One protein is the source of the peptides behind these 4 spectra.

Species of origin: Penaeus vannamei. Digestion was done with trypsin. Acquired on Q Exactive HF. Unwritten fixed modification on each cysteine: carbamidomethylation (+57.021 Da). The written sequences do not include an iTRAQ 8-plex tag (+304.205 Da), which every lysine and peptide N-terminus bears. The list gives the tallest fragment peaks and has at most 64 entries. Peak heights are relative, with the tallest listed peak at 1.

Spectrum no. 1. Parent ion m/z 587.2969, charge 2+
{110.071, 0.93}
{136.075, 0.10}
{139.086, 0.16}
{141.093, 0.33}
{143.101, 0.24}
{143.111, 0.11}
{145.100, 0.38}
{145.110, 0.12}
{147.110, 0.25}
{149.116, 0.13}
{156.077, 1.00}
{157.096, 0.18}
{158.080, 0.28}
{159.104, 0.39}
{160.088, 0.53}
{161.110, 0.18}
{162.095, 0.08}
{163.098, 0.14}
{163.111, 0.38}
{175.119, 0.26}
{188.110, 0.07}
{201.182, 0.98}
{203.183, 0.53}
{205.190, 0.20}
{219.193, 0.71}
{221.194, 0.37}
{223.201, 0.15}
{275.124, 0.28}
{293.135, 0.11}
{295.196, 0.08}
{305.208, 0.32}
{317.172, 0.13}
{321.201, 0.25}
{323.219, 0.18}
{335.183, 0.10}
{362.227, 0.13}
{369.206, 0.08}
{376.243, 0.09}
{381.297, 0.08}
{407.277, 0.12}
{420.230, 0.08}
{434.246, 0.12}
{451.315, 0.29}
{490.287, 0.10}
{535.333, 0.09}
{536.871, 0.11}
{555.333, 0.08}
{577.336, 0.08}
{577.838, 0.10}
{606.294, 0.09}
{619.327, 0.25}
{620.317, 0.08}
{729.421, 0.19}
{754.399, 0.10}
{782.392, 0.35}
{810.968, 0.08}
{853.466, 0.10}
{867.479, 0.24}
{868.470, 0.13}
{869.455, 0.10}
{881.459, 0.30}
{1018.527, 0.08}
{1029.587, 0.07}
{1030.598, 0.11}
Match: GQEYVHH
Assignment confidence: 99%
Also possible: none
Peak identities:
imm. H 110.071
imm. Y 136.075
y1 156.077
y2-H2O 275.124
y2 293.135
whole tag 305.208
b1 362.227
b2 490.287
b3 619.327
a4 754.399
b4 782.392
a5 853.466
b5 881.459
b6 1018.527

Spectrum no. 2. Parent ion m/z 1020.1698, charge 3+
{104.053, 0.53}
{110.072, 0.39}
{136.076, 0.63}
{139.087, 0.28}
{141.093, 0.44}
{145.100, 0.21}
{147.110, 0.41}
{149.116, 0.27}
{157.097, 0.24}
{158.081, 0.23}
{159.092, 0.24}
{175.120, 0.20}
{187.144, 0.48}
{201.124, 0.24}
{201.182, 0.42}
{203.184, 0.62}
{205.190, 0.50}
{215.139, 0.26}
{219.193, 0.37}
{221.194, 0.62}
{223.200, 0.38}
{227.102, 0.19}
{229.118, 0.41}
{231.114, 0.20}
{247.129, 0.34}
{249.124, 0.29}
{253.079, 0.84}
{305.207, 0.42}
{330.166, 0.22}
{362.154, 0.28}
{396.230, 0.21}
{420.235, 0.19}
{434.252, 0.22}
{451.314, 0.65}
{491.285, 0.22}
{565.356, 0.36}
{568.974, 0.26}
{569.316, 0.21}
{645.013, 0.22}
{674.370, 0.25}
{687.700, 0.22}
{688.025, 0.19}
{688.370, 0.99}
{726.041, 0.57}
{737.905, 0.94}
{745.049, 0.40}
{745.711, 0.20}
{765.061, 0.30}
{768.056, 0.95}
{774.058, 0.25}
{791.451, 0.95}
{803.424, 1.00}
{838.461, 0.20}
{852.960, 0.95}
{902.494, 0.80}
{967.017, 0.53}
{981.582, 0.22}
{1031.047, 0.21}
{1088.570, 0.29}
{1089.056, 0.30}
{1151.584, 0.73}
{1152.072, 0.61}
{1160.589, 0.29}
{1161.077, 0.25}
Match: EKDEQHVMVVEQDGSMFTIDL
Assignment confidence: 90%
Also possible: none
Peak identities:
imm. M 104.053
imm. H 110.072
y2-H2O 229.118
y2 247.129
TID internal 330.166
b1 434.252
b3++ 491.285
b6++ 688.370
b7++ 737.905
b8++ 803.424
b9++ 852.960
b10++ 902.494
b11++ 967.017
b3 981.582
b12++ 1031.047
b13++ 1088.570
b15-H2O++ 1151.584
b15-NH3++ 1152.072
b15++ 1160.589

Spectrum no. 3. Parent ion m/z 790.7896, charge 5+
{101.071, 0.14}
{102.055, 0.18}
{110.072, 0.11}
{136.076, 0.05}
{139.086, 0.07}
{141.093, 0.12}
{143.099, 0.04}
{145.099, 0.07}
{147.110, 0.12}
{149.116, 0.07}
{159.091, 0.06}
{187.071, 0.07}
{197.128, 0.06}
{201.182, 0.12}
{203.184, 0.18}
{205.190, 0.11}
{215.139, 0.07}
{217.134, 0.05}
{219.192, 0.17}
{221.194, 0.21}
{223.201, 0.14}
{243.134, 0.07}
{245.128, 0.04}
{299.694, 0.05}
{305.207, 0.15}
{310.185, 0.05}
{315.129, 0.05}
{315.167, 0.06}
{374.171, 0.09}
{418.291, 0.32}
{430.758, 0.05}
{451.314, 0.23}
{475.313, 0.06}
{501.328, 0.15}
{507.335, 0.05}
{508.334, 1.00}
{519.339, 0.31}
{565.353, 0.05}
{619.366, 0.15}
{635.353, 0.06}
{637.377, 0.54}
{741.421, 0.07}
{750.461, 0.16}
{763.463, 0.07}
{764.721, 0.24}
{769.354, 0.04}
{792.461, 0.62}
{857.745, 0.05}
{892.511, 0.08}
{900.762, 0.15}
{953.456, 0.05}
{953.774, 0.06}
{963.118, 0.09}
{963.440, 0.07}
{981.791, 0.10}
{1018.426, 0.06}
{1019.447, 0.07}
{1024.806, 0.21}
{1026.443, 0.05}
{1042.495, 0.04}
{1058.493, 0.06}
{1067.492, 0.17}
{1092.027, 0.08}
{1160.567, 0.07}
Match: LTPFEAEGEDGRGQEYVHHNEWGEQLEGK
Assignment confidence: 99%
Also possible: none
Peak identities:
imm. Q 101.071
imm. E 102.055
imm. H 110.072
imm. Y 136.076
imm. W 159.091
EG internal 187.071
LE-CO internal 215.139
PF-CO internal 217.134
LE internal 243.134
PF internal 245.128
y3-H2O++ 310.185
GQE internal 315.129
PFE internal 374.171
b1 418.291
y5-H2O++ 430.758
y1 451.314
b2-H2O 501.328
y2 508.334
b2 519.339
y3-H2O 619.366
y3 637.377
y4 750.461
b4 763.463
b20+++ 857.745
b5 892.511
b21+++ 900.762
y22+++ 953.456
b23+++ 981.791
b24+++ 1024.806
b16++ 1042.495
b25+++ 1067.492
b17++ 1092.027
b18++ 1160.567

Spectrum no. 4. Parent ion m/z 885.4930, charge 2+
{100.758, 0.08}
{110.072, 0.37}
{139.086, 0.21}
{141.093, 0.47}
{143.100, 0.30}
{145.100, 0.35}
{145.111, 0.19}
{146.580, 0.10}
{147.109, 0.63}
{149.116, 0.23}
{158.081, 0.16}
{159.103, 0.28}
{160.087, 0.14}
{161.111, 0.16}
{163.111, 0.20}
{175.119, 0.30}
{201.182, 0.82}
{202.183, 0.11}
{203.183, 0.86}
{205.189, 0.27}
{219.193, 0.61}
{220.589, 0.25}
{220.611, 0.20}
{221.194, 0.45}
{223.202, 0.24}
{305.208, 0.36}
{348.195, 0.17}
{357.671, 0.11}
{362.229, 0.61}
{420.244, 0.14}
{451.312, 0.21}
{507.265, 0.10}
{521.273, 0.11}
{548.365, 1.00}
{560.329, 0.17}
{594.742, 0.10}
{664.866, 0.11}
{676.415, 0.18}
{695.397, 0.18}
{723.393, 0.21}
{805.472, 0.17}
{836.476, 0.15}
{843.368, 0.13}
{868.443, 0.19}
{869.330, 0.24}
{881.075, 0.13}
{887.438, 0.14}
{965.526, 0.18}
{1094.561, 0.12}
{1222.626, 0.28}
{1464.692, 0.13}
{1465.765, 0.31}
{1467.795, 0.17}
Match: GPTYLEEGAPK
Assignment confidence: 99%
Also possible: none
Peak identities:
whole tag 305.208
b1 362.229
y1 451.312
y2 548.365
b3 560.329
y4 676.415
a4 695.397
b4 723.393
y5 805.472
b5 836.476
b6 965.526
b7 1094.561
b9 1222.626

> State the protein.
Acylamino-acid-releasing enzyme (C7M84_013419, A0A423SW39).

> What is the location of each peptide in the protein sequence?
EKDEQHVMVVEQDGSMFTIDL (119-139), LTPFEAEGEDGRGQEYVHHNEWGEQLEGK (181-209), GQEYVHH (193-199), GPTYLEEGAPK (427-437).

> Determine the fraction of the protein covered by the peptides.
61 of 651 residues (9%).